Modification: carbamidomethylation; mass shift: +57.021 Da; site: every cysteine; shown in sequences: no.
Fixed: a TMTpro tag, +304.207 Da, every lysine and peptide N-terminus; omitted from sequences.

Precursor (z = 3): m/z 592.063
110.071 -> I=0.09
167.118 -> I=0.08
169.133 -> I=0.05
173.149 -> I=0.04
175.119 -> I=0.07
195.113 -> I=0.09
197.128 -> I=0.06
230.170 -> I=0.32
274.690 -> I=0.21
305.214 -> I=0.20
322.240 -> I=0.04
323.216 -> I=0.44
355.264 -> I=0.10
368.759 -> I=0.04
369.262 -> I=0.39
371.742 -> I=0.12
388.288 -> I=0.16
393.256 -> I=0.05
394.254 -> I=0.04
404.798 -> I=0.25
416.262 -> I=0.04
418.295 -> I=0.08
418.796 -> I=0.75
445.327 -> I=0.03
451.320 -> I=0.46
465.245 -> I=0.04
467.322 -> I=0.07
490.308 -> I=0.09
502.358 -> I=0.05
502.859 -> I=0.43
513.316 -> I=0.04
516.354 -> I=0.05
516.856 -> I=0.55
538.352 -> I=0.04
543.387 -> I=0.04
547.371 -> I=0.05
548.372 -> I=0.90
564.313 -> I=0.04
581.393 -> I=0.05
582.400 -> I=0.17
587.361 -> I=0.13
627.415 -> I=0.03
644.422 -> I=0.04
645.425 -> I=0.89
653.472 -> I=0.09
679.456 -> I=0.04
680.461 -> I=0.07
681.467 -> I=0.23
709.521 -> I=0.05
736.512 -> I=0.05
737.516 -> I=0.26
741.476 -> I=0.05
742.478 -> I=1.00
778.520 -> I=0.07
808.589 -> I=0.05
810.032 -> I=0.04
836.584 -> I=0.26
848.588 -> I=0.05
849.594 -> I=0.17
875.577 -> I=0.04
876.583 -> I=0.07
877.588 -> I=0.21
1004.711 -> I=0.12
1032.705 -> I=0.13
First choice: KVPVPPPK - 0.99
Mods: only the fixed ones; Chemical formula: C66[13C]21H147N13[15N]6O18; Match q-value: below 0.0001; Order not shown by the fragments: none
Annotated peaks:
110.071 -> I=0.09 [unknown]
167.118 -> I=0.08 [int. PP-CO]
169.133 -> I=0.05 [int. VP-CO]
173.149 -> I=0.04 [unknown]
175.119 -> I=0.07 [unknown]
195.113 -> I=0.09 [int. PP]
197.128 -> I=0.06 [int. VP]
230.170 -> I=0.32 [unknown]
274.690 -> I=0.21 [y2++]
305.214 -> I=0.20 [intact tag]
322.240 -> I=0.04 [unknown]
323.216 -> I=0.44 [y3++]
355.264 -> I=0.10 [unknown]
368.759 -> I=0.04 [unknown]
369.262 -> I=0.39 [b1++]
371.742 -> I=0.12 [y4++]
388.288 -> I=0.16 [unknown]
393.256 -> I=0.05 [unknown]
394.254 -> I=0.04 [unknown]
404.798 -> I=0.25 [unknown]
416.262 -> I=0.04 [unknown]
418.295 -> I=0.08 [unknown]
418.796 -> I=0.75 [b2++]
445.327 -> I=0.03 [unknown]
451.320 -> I=0.46 [y1]
465.245 -> I=0.04 [unknown]
467.322 -> I=0.07 [b3++]
490.308 -> I=0.09 [unknown]
502.358 -> I=0.05 [unknown]
502.859 -> I=0.43 [unknown]
513.316 -> I=0.04 [unknown]
516.354 -> I=0.05 [unknown]
516.856 -> I=0.55 [b4++]
538.352 -> I=0.04 [unknown]
543.387 -> I=0.04 [unknown]
547.371 -> I=0.05 [unknown]
548.372 -> I=0.90 [y2]
564.313 -> I=0.04 [unknown]
581.393 -> I=0.05 [unknown]
582.400 -> I=0.17 [unknown]
587.361 -> I=0.13 [unknown]
627.415 -> I=0.03 [y3-H2O]
644.422 -> I=0.04 [unknown]
645.425 -> I=0.89 [y3]
653.472 -> I=0.09 [unknown]
679.456 -> I=0.04 [unknown]
680.461 -> I=0.07 [unknown]
681.467 -> I=0.23 [unknown]
709.521 -> I=0.05 [a1]
736.512 -> I=0.05 [unknown]
737.516 -> I=0.26 [b1]
741.476 -> I=0.05 [unknown]
742.478 -> I=1.00 [y4]
778.520 -> I=0.07 [unknown]
808.589 -> I=0.05 [a2]
810.032 -> I=0.04 [unknown]
836.584 -> I=0.26 [b2]
848.588 -> I=0.05 [unknown]
849.594 -> I=0.17 [unknown]
875.577 -> I=0.04 [unknown]
876.583 -> I=0.07 [unknown]
877.588 -> I=0.21 [unknown]
1004.711 -> I=0.12 [a4]
1032.705 -> I=0.13 [b4]

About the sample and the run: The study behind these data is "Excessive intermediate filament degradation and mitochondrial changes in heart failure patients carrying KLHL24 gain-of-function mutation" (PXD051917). The specimen is from Homo sapiens. The digesting enzyme was trypsin. Instrument: Orbitrap Exploris 480 (fragmentation by HCD).